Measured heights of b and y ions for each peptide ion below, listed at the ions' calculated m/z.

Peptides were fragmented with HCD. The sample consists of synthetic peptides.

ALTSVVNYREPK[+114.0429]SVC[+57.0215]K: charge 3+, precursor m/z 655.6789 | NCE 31
(136.08) 2 [imm. Y]
(147.11) 3 [y1]
(185.13) 24 [b2]
(286.18) 6 [b3]
(307.14) 17 [y2]
(373.21) 1 [b4]
(406.21) 4 [y3]
(416.72) 1 [y6^2+]
(493.24) 5 [y4]
(559.29) 2 [y8^2+]
(640.82) 6 [y9^2+]
(697.85) 22 [y10^2+]
(747.38) 57 [y11^2+]
(796.91) 27 [y12^2+]
(832.43) 7 [y6]
(840.43) 52 [y13^2+]
(890.95) 100 [y14^2+]
(947.50) 2 [y15^2+]
(961.48) 1 [y7]
(1394.68) 1 [y10]

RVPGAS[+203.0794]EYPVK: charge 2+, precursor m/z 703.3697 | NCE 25
(147.11) 65 [y1]
(246.18) 3 [y2]
(256.18) 20 [b2]
(343.23) 100 [y3]
(481.29) 2 [b5]
(506.30) 79 [y4]
(532.26) 3 [b8^2+]
(575.78) 2 [y9^2+]
(580.78) 9 [b9^2+]
(900.44) 60 [b7]
(1063.51) 69 [b8]
(1150.56) 10 [y9]
(1249.63) 4 [y10]
(1259.63) 52 [b10]

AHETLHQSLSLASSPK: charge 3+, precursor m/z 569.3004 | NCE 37
(147.11) 19 [y1]
(209.10) 99 [b2]
(244.17) 100 [y2]
(331.20) 22 [y3]
(338.15) 23 [b3]
(345.17) 13 [b6^2+]
(409.20) 28 [b7^2+]
(418.23) 20 [y4]
(439.19) 18 [b4]
(452.72) 20 [b8^2+]
(489.27) 29 [y5]
(509.26) 9 [b9^2+]
(552.28) 23 [b5]
(552.78) 17 [b10^2+]
(577.81) 15 [y11^2+]
(602.35) 17 [y6]
(609.32) 12 [b11^2+]
(634.35) 1 [y12^2+]
(644.84) 3 [b12^2+]
(684.88) 2 [y13^2+]
(689.38) 41 [y7]
(749.40) 7 [y14^2+]
(802.47) 18 [y8]
(817.40) 3 [b7]
(817.93) 1 [y15^2+]
(889.50) 35 [y9]
(904.43) 2 [b8]
(1017.56) 16 [y10]
(1104.54) 2 [b10]
(1154.62) 3 [y11]

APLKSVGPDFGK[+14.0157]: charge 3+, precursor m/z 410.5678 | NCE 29
(161.13) 11 [y1]
(169.10) 18 [b2]
(218.15) 23 [y2]
(282.18) 5 [b3]
(289.15) 75 [y5^2+]
(317.66) 22 [y6^2+]
(365.22) 100 [y3]
(410.28) 3 [b4]
(474.76) 58 [y9^2+]
(480.25) 65 [y4]
(531.30) 35 [y10^2+]
(577.30) 48 [y5]
(579.83) 23 [y11^2+]
(634.32) 74 [y6]
(653.40) 12 [b7]
(733.39) 25 [y7]
(820.42) 91 [y8]
(948.51) 15 [y9]
(1061.60) 3 [y10]